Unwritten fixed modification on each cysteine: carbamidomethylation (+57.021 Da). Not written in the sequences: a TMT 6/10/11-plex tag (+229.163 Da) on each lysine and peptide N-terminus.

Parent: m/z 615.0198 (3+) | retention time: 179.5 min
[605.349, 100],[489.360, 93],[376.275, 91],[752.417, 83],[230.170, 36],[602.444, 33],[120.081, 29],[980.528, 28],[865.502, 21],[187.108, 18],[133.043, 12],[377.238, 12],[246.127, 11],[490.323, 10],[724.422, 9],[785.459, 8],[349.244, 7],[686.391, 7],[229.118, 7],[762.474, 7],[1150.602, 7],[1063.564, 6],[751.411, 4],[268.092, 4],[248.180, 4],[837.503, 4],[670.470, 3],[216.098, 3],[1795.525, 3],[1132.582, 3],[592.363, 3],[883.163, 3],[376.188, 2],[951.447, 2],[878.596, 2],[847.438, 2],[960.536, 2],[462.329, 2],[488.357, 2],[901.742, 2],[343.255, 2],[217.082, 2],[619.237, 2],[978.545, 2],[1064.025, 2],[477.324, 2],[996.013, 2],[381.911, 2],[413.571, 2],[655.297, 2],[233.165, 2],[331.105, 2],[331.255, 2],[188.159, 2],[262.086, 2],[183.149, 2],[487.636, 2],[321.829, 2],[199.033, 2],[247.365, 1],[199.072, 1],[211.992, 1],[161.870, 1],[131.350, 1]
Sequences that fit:
#1 FIDFIDTCLIK | confident, 99%
PTMs: only the fixed ones
Calculated monoisotopic mass: 1842.0367 Da
Mass error: +0.5 ppm
Intensity explained: 83%
Cleavages seen: 10 of 10
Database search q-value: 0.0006
Protein's organism: Homo sapiens
Neutral mass: 1842.038 Da
Order not shown by the fragments: none
Peak labels: immonium F at 120.081, immonium C(cam) at 133.043, internal-DT-H2O at 199.072, internal-DT at 217.082, internal-ID at 229.118, cleaved tag at 230.170, internal-TC at 262.086, a1 at 349.244, internal-IDF at 376.188, y1 at 376.275, b1 at 377.238, y8 3+ at 413.571, a2 at 462.329, y2 at 489.360, b2 at 490.323, y3 at 602.444, b3 at 605.349, a4 at 724.422, b4 at 752.417, y4 at 762.474, a5 at 837.503, b5 at 865.502, y6-H2O at 960.536, y6 at 978.545, b6 at 980.528, b7-H2O at 1063.564

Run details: Source species: Homo sapiens. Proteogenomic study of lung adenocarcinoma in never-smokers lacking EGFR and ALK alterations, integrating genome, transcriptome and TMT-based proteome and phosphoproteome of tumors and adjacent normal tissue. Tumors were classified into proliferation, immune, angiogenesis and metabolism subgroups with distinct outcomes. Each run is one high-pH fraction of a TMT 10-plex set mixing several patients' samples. The peptides result from digestion with trypsin. Instrument used: Q Exactive. Fragmentation used: HCD.